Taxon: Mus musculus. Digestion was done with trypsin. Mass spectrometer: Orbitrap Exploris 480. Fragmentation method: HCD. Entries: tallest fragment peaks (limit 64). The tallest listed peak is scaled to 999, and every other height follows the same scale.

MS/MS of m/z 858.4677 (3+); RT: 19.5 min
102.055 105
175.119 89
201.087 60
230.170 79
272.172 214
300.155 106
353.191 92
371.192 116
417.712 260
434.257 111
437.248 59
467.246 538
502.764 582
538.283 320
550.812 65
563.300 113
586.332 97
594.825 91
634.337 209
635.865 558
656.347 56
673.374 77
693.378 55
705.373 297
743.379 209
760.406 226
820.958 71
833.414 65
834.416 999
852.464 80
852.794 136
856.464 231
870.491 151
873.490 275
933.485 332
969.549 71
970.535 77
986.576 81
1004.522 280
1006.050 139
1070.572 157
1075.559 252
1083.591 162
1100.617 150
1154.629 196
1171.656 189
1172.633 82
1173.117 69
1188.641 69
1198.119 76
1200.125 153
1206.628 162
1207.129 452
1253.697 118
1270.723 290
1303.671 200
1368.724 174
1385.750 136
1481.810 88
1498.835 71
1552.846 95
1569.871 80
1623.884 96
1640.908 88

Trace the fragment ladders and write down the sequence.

The precursor at m/z 858.4677 with charge 3+ has a neutral mass of 2572.381 Da.

In the y series, reading runs from the C-terminus and begins at water plus a proton (19.018):
y1 175.119: +156.101 = R
y2 272.172: +97.053 = P
y(n) 673.374: +401.202 = a gap (residues unknown)
y(n) 760.406: +87.032 = S
y(n) 873.490: +113.084 = L/I
y(n) 986.576: +113.086 = L/I
y(n) 1100.617: +114.041 = N
y(n) 1171.656: +71.039 = A
y(n) 1270.723: +99.067 = V
y(n) 1385.750: +115.027 = D
y(n) 1498.835: +113.085 = L/I
y(n) 1569.871: +71.036 = A
y(n) 1640.908: +71.037 = A
MH+ minus the last y ion: 932.48 = a gap (residues unknown)

For the b series, read from the N-terminus and start from a proton (1.007):
b1 434.257: +433.250 = E with the terminal +304.21
b2 563.300: +129.043 = E
b3 634.337: +71.037 = A
b4 705.373: +71.036 = A
b5 834.416: +129.043 = E
b6 933.485: +99.069 = V
b7 1004.522: +71.037 = A
b8 1075.559: +71.037 = A
b9 1188.641: +113.082 = L/I
b10 1303.671: +115.030 = D

Sequence with mass gaps: [TMTpro]-EEAAEVAALDVANLLS[401.202 Da]PR. Mass does not tell L from I, so L stands for either.

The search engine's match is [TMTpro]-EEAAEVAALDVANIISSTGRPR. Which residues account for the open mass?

STGR accounts for the 401.202 gap (calc. 401.202).
The whole peptide comes to 2572.378 Da, against 2572.381 measured.

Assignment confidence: high, 99%
Peaks accounted for: 834.42: b5 | 635.87: y12^2 | 933.49: b6 | 705.37: b4 | 1270.72: y12 | 1004.52: b7 | 873.49: y8 | 1075.56: b8 | 856.46: y8-NH3 | 760.41: y7 | 272.17: y2 | 634.34: b3 | 743.38: y7-NH3 | 1303.67: b10 | 1154.63: y11-NH3 | 1171.66: y11 | 1368.72: y13-NH3 | 1083.59: y10-NH3 | 1070.57: y21^2 | 870.49: y17^2 | 1100.62: y10 | 1006.05: y20^2 | 1385.75: y13 | 852.79: prec-NH3^3 | 1253.70: y12-NH3 | 371.19: int AAEV | 563.30: b2 | 434.26: b1 | 300.16: int AEV | 102.06: imm(E) | 1623.88: y16-NH3 | 1552.85: y15-NH3 | 175.12: y1 | 1640.91: y16 | 1481.81: y14-NH3 | 986.58: y9 | 1569.87: y15 | 852.46: prec-H2O^3 | 970.54: y19^2 | 673.37: y6 | 1498.84: y14 | 820.96: y16^2 | 969.55: y9-NH3 | 1188.64: b9 | 550.81: y10^2 | 201.09: int EA | 437.25: y8^2 | 656.35: y6-NH3 | 693.38: y13^2